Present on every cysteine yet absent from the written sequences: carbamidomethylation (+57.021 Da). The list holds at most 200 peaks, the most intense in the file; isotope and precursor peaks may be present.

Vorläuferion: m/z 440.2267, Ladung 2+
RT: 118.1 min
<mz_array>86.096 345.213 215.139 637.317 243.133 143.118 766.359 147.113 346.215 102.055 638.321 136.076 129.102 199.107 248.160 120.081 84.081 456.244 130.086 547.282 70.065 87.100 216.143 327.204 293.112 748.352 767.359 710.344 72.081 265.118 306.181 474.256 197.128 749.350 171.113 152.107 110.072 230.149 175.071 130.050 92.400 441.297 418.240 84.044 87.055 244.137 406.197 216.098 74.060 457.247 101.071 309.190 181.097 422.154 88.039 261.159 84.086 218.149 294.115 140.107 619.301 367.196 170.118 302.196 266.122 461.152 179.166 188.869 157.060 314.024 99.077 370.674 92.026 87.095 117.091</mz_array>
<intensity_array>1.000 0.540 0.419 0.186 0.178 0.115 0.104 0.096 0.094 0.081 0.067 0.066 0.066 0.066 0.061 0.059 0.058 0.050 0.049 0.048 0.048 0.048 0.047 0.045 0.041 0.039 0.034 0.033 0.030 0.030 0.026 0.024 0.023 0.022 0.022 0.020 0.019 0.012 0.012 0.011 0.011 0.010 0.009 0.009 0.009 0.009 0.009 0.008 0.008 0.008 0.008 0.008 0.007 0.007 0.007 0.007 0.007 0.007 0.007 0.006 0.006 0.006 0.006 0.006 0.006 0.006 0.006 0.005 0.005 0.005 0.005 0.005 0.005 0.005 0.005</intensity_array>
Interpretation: LEYEPTK
Reliability: 0.99
Alternatives: none close
PTMs: none; Molecular formula: C40H62N8O14; Monoisotopic mass: 878.4385 Da; Error: +0.3 ppm; Bond coverage: 6 of 6; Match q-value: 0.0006; Source protein: Transcription termination factor Rho (rho, P56466); Residues: 169-175; Residues the ladder does not order: none
Fragment assignments: 147.11 = y1; 248.16 = y2; 345.21 = y3; 474.26 = y4; 637.32 = y5; 766.36 = y6; 243.13 = b2; 406.20 = b3; 129.10 = y1-H2O; 130.09 = y1-NH3; 230.15 = y2-H2O; 327.20 = y3-H2O; 456.24 = y4-H2O; 619.30 = y5-H2O; 748.35 = y6-H2O; 215.14 = a2; 171.11 = PT-CO internal; 181.10 = PT-H2O internal; 199.11 = PT internal; 265.12 = EY-CO internal; 293.11 = EY internal; 422.15 = EYE internal; 70.07 = P immonium; 74.06 = T immonium; 84.04 = E-H2O immonium; 84.08 = K-NH3 immonium; 86.10 = L/I immonium; 102.06 = E immonium; 136.08 = Y immonium; 87.10 = L/I immonium 13C; 216.14 = a2 13C; 244.14 = b2 13C; 266.12 = EY-CO internal 13C; 294.12 = EY internal 13C; 346.22 = y3 13C; 457.25 = y4-H2O 13C; 638.32 = y5 13C; 749.35 = y6-H2O 13C; 767.36 = y6 13C

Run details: Protease for the digest: trypsin.